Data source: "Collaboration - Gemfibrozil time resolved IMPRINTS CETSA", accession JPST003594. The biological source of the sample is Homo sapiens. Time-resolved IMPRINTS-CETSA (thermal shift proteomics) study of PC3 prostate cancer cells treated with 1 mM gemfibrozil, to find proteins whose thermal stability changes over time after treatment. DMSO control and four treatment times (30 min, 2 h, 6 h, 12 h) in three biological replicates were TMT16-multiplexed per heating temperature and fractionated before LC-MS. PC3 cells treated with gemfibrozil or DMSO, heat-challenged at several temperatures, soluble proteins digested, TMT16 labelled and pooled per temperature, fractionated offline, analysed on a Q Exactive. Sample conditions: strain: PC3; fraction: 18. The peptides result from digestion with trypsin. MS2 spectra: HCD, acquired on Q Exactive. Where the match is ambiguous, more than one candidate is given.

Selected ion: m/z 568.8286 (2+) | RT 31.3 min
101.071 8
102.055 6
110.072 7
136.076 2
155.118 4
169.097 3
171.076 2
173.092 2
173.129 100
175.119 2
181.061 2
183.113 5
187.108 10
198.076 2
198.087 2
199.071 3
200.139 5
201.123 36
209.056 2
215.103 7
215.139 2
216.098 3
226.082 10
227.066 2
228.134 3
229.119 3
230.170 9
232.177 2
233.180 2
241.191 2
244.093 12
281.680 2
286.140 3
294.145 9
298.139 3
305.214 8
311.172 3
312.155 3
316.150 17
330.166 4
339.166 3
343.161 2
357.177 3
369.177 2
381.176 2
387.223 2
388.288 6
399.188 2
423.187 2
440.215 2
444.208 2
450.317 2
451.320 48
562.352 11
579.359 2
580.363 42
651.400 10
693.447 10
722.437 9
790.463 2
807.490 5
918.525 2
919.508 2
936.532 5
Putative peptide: TVDVAAEK(tmtpro)
How sure: high, 99%
Close rivals: nothing close
Modifications: a TMTpro tag on K8; Elemental formula: C43[13C]7H86N10[15N]2O17; Precursor mass error: +1.5 ppm; Intensity explained: 67%; Cleavages seen: 6 of 7; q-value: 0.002; From protein: SAP domain-containing ribonucleoprotein (SARNP, P82979); Residues: 81-88; Organism: Homo sapiens; Measured neutral mass: 1135.643 Da
Marked peaks: E immonium 102.06; a2 173.13; b2-H2O 183.11; int. VD-CO 187.11; b2 201.12; int. VD 215.10; int. DVA 286.14; b3-H2O 298.14; whole tag 305.21; b3 316.15; int. DVAA 357.18; y1 451.32; y2-H2O 562.35; y2 580.36; y3 651.40; y4 722.44; y6-H2O 918.53; y6-NH3 919.51; y6 936.53